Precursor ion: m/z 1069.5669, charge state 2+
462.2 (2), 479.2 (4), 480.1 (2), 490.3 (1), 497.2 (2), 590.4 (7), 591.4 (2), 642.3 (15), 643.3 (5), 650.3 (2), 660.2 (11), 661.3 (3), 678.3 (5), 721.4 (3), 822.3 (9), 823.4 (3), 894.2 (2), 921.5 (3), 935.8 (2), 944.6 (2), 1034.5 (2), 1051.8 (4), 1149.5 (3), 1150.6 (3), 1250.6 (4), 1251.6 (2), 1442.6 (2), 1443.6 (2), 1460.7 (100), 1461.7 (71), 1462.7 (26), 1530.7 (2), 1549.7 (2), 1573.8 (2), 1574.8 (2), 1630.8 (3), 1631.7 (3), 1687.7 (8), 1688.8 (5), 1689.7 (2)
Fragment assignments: y5 at 590.4; y6 at 721.4; y7 at 822.3; y8 at 921.5; y9 at 1034.5; y10 at 1149.5; y11 at 1250.6; y13 at 1460.7; y14 at 1573.8; y15 at 1630.8; y16 at 1687.7; y17^2 at 894.2; b7 at 678.3; y13-18 at 1442.6; b7-18 at 660.2; b15-18 at 1530.7; a7 at 650.3; y5 M+1 at 591.4; y7 M+1 at 823.4; y11 M+1 at 1251.6; y13 M+1 at 1461.7; y14 M+1 at 1574.8; y15 M+1 at 1631.7; y16 M+1 at 1688.8
Putative IDs:
1. YSTVGGIPLTDLVTMGWVTK, probability 99%
Precursor error: +3.0 ppm | Matched intensity: 77% | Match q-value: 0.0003 | Observed mass: 2137.119 Da

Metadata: Proteolysis was carried out with trypsin. MS/MS on LTQ Orbitrap, fragmentation by CID. The fragment scans are low resolution (about ±0.5 m/z).